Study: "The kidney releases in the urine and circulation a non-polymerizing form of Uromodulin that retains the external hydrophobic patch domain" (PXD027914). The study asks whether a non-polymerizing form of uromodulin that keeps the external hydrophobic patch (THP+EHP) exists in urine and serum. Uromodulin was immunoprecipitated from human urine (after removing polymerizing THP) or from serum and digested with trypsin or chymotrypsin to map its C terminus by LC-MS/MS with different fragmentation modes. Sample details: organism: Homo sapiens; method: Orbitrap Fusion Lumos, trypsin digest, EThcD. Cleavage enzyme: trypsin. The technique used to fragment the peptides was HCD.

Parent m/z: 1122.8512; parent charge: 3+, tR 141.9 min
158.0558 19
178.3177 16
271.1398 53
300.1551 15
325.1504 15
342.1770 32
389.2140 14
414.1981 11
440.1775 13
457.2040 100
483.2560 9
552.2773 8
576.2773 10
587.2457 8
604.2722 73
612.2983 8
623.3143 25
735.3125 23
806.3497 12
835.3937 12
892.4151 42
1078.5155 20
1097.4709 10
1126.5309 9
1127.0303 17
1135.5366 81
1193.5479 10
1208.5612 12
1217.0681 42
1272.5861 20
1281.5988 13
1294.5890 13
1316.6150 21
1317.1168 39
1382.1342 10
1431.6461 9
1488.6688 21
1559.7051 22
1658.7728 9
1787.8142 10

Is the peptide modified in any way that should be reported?
Yes. On the peptide: carbamylation on the N-terminus.

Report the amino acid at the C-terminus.
Lysine, written K.

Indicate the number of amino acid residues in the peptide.
31 residues long.

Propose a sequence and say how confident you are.
[Carbamyl]-NLADFMAQYPATNVEVAGHTDSVGPDAYNQK - 0.90

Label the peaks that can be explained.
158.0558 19 b1
178.3177 16 ?
271.1398 53 b2
300.1551 15 LAD internal
325.1504 15 b3-NH3
342.1770 32 b3
389.2140 14 y3
414.1981 11 ?
440.1775 13 b4-NH3
457.2040 100 b4
483.2560 9 PATNV internal
552.2773 8 y4
576.2773 10 a5
587.2457 8 b5-NH3
604.2722 73 b5
612.2983 8 PATNVE internal
623.3143 25 y5
735.3125 23 b6
806.3497 12 b7
835.3937 12 y7
892.4151 42 y8
1078.5155 20 y10
1097.4709 10 b9
1126.5309 9 y22-H2O²⁺
1127.0303 17 y22-NH3²⁺
1135.5366 81 y22²⁺
1193.5479 10 y11
1208.5612 12 y23-NH3²⁺
1217.0681 42 y23²⁺
1272.5861 20 y24-NH3²⁺
1281.5988 13 ?
1294.5890 13 y12
1316.6150 21 y25²⁺
1317.1168 39 y25²⁺ M+1
1382.1342 10 y26²⁺
1431.6461 9 y13
1488.6688 21 y14
1559.7051 22 y15
1658.7728 9 y16
1787.8142 10 y17

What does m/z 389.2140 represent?
The m/z 389.2140 peak is y3, meaning the last 3 residues (NQK), charge 1+.

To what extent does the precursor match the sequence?
Since the calculated m/z is 1122.8492, the error works out to +1.7 ppm.

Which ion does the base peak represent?
m/z 457.2040 is assigned as b4, that is, the first 4 residues (NLAD), charge 1+.

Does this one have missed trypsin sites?
Missed cleavages: none.